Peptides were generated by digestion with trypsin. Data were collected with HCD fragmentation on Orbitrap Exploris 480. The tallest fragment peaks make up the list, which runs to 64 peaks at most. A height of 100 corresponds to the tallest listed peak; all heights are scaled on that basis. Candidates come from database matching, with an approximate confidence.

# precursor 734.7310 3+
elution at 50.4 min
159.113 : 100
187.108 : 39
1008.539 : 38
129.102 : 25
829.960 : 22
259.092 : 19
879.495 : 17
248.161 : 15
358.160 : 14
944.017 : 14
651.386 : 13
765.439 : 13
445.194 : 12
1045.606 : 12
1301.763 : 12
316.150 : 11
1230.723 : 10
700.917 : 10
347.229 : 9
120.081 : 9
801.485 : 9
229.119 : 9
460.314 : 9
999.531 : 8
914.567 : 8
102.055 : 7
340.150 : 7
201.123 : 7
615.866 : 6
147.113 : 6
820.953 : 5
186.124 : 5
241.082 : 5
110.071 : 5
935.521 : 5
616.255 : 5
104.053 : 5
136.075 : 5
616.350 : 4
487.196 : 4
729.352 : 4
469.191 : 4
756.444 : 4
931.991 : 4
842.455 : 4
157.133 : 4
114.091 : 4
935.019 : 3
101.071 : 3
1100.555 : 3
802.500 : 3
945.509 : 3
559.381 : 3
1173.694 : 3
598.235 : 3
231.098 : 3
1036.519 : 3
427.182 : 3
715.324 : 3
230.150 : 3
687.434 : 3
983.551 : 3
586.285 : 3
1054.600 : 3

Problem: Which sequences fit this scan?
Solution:
  SVEEVEEVAGKMLNQVLVTK (prob. 0.99)

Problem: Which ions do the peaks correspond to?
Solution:
mz,ion
101.07,imm. Q
102.06,imm. E
104.05,imm. M
129.10,y(1)-H2O
147.11,y(1)
159.11,a(2)
186.12,GK internal
187.11,b(2)
201.12,VT internal
229.12,VE internal
230.15,y(2)-H2O
231.10,EE-CO internal
241.08,EE-H2O internal
248.16,y(2)
259.09,EE internal
316.15,b(3)
340.15,VEE-H2O internal
347.23,y(3)
358.16,VEE internal
427.18,b(4)-H2O
445.19,b(4)
460.31,y(4)
559.38,y(5)
615.87,y(11)++
651.39,y(12)++
687.43,y(6)
700.92,y(13)++
765.44,y(14)++
801.49,y(7)
820.95,y(15)-H2O++
829.96,y(15)++
879.50,y(16)++
914.57,y(8)
935.02,y(17)-H2O++
935.52,y(17)-H2O++ 13C
944.02,y(17)++
999.53,y(18)-H2O++
1008.54,y(18)++
1045.61,y(9)
1173.69,y(10)
1230.72,y(11)
1301.76,y(12)